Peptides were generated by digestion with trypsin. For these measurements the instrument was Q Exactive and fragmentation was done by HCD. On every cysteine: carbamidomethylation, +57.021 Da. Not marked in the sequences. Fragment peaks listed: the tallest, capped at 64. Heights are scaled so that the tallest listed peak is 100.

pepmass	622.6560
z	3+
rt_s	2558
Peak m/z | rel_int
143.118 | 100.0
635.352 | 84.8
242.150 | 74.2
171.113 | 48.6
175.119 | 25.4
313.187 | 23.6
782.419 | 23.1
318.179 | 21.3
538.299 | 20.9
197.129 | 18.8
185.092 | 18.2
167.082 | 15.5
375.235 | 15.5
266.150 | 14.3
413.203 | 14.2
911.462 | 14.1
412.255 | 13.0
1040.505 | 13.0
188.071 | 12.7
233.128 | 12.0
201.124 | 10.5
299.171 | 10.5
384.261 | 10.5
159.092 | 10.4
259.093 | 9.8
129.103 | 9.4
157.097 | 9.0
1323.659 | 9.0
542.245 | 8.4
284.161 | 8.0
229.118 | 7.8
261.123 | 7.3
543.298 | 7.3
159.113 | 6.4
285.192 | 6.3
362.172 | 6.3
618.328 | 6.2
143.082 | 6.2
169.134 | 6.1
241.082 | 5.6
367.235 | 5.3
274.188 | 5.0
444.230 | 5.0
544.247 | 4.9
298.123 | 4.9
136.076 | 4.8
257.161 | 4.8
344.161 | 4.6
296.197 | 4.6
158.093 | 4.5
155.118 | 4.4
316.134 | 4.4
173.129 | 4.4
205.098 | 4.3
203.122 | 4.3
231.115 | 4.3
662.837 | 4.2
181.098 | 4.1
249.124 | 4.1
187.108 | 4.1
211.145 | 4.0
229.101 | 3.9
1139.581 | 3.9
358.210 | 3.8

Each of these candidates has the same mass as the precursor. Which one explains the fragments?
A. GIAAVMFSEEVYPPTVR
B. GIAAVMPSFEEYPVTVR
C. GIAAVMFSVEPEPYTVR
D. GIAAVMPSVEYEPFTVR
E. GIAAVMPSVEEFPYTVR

Chosen: E (GIAAVMPSVEEFPYTVR). b and y ions matched in the spectrum: 9 for A, 10 for B, 12 for C, 12 for D and 16 for E.

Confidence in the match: 0.99
Identified fragments: 175.119 is y1 | 274.188 is y2 | 375.235 is y3 | 538.299 is y4 | 635.352 is y5 | 318.179 is y5++ | 782.419 is y6 | 911.462 is y7 | 1040.505 is y8 | 1139.581 is y9 | 1323.659 is y11 | 171.113 is b2 | 242.150 is b3 | 313.187 is b4 | 412.255 is b5 | 543.298 is b6 | 158.093 is y1-NH3 | 257.161 is y2-NH3 | 358.210 is y3-NH3 | 618.328 is y5-NH3 | 143.118 is a2 | 285.192 is a4 | 384.261 is a5 | 143.082 is internal AA | 157.097 is internal PS-CO | 159.113 is internal SV-CO | 167.082 is internal PS-H2O | 173.129 is internal TV-CO | 185.092 is internal PS | 187.108 is internal SV | 201.124 is internal TV | 203.122 is internal VM-CO | 229.101 is internal MP | 229.118 is internal VE | 231.115 is internal VM | 233.128 is internal PY-CO | 241.082 is internal EE-H2O | 259.093 is internal EE | 261.123 is internal PY | 266.150 is internal PSV-H2O | 284.161 is internal PSV | 298.123 is internal MPS-H2O | 316.134 is internal MPS | 344.161 is internal PYT-H2O | 362.172 is internal PYT | 413.203 is internal PSVE | 542.245 is internal PSVEE | 136.076 is immonium Y